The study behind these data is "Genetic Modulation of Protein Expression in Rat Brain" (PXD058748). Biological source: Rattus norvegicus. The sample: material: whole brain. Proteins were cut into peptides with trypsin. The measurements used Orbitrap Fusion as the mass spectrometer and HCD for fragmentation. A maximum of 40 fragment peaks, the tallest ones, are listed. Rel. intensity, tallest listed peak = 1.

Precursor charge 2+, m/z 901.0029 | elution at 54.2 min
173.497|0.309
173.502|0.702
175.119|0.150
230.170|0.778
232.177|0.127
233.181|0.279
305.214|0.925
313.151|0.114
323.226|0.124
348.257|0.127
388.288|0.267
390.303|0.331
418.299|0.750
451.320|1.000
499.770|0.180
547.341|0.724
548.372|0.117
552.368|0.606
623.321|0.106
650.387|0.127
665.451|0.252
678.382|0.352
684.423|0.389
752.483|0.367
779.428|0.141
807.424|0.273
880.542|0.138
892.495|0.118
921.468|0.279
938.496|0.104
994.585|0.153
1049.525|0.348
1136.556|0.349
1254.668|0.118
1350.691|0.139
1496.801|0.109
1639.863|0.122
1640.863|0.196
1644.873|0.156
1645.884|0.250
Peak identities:
305.214 cleaved tag
390.303 a1
418.299 b1
451.320 y1
547.341 b2
552.368 y2
650.387 a3
665.451 y3
678.382 b3
752.483 y4
779.428 a4
807.424 b4
880.542 y5
892.495 precursor-NH3^2
921.468 b5
994.585 y6
1049.525 b6
1136.556 b7
1254.668 y8
1350.691 b9
Peptide: (+304.21)-LEMENQSLTK(+304.21) (confidence 99%)
Mods: a TMTpro tag on the N-terminus and a TMTpro tag on K10
Intensity explained: 61%
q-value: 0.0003
Observed mass: 1799.991 Da